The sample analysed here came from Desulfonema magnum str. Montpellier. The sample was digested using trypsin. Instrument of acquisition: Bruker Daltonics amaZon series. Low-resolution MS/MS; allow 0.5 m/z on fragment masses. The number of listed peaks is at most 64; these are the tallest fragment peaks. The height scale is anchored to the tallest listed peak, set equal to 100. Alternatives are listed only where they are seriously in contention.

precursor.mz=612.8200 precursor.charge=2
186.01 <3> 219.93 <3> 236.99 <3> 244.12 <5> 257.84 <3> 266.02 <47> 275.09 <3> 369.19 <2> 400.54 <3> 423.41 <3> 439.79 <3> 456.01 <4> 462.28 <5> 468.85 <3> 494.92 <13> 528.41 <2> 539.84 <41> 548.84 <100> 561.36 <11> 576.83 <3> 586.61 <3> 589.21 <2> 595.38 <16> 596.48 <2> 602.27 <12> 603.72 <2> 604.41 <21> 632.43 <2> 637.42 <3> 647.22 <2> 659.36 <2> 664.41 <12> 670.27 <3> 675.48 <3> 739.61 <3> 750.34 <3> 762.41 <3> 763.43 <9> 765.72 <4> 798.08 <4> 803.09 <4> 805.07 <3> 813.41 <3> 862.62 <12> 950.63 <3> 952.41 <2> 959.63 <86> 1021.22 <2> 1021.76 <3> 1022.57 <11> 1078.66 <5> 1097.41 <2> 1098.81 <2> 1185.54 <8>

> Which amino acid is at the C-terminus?
That is lysine (K).

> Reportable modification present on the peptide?
Negative.

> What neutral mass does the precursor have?
1223.625 Da, calculated as (m/z − 1.00728) × 2.

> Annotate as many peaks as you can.
275.09 -> y3 | 664.41 -> y6 | 763.43 -> y7 | 862.62 -> y8 | 959.63 -> y9 | 548.84 -> y10++ | 266.02 -> b3 | 462.28 -> b5 | 561.36 -> b6 | 675.48 -> b7 | 950.63 -> b9 | 539.84 -> b11++

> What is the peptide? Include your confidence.
AGHPVVNQFAGK (confidence 99%)

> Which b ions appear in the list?
b3, b5, b6, b7, b9 and b11.

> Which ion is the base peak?
Identity of m/z 548.84: y10++ - the last 10 residues (HPVVNQFAGK), charge 2+.

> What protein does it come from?
Rhodanese-like domain-containing protein (dnm_085180, A0A975BVK1), residues 145 to 156.

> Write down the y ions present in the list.
y3, y6, y7, y8, y9 and y10.